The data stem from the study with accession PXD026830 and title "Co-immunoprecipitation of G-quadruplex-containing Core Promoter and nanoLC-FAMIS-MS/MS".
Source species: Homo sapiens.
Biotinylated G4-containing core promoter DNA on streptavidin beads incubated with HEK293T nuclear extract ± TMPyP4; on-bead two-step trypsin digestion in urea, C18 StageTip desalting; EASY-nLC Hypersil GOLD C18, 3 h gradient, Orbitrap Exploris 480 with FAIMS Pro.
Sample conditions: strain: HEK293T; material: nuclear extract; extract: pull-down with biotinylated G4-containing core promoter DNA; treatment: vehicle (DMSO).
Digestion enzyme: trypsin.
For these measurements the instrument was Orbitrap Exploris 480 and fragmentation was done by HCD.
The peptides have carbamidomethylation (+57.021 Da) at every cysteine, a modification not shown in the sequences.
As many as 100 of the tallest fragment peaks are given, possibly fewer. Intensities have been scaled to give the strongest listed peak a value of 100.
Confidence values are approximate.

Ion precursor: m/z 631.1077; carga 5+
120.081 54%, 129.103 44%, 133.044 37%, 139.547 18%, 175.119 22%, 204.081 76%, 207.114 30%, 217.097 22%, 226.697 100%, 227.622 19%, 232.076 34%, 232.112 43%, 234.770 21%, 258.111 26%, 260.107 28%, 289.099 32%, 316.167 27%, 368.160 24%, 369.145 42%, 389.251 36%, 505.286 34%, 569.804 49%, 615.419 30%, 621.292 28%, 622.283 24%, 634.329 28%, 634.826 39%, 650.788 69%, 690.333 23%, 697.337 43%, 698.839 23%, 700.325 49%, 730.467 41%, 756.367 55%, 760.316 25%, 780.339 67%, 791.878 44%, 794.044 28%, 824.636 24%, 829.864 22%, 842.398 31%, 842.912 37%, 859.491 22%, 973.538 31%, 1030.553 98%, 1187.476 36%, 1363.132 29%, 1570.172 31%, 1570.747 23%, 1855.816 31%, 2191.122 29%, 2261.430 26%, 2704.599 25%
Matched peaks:
| m/z | ion |
|---|---|
| 175.119 | y1 +R |
| 697.337 | y5 |
| 505.286 | y8++ +ALK |
| 569.804 | y9++ +E |
| 634.329 | y10++ +E |
| 698.839 | y11++ +E |
| 756.367 | y12++ +D |
| 791.878 | y13++ +A |
| 842.398 | y14++ +T |
| 258.111 | b2 +QE |
| 690.333 | y11-NH3++ |
| 368.160 | b3-H2O |
| 369.145 | b3-NH3 |
| 621.292 | b10-NH3++ |
| 133.044 | imm. C(cam) |
| 634.826 | y10++ M+1 |
Peptide: QEQINCVTREPLTADEEEALKQEHQR
Estimated probability: 90%
Monoisotopic mass: 3150.5000 Da; Precursor error: +0.7 ppm; Share of listed intensity explained: 28%; Bonds covered: 10 of 25; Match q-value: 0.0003; Protein match: Bromodomain adjacent to zinc finger domain protein 1A (BAZ1A, Q9NRL2); Position in protein: 759-784; Organism: Homo sapiens; Stretches of unproven order: Q1-E2, Q3-L12, A19-K21, Q22-Q25